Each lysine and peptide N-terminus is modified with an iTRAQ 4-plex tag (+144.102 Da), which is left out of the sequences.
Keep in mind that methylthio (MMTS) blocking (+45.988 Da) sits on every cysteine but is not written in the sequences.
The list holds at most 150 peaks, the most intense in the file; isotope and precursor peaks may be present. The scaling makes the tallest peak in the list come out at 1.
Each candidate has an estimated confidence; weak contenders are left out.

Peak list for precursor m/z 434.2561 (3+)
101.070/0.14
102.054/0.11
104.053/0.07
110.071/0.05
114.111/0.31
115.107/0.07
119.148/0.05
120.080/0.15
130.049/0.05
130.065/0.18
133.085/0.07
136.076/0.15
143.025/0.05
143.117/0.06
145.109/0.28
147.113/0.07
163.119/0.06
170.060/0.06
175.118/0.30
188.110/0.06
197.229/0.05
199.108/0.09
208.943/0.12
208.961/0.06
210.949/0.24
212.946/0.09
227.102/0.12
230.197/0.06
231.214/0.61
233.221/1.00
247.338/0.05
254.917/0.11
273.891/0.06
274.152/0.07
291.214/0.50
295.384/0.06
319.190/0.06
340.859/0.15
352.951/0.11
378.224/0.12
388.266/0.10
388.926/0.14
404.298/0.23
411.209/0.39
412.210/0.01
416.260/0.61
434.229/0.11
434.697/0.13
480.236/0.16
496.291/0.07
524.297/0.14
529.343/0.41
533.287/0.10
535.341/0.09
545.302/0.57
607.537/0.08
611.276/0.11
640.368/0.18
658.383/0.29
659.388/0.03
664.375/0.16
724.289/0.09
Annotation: 291.21 = y1; 411.21 = b2; 114.11 = reporter; 145.11 = whole tag; 404.30 = y2; 664.38 = y4; 524.30 = b3; 102.05 = imm(E); 535.34 = y3; 496.29 = a3; 104.05 = imm(M); 274.15 = b1; 115.11 = reporter; 319.19 = b4(2+); 110.07 = imm(H); 412.21 = b2+i
Sequences that fit:
1. EHILEMLK (near certain)
Calculated mass: 1299.7464 Da; Mass error: +0.0 ppm

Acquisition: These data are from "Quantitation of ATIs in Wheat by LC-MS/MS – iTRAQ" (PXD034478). Species in the dataset: Triticum aestivum and Triticum turgidum subsp. durum. Sample conditions: material: wholemeal flour (grain); extract: total extractable protein (50% 1-propanol, Tris-HCl, DTT), tryptic peptides; itraq mix: control cultivar (114, 116) and ATI-silenced line (115, 117). Digestion of the proteins employed trypsin. Instrument of acquisition: Q Exactive HF.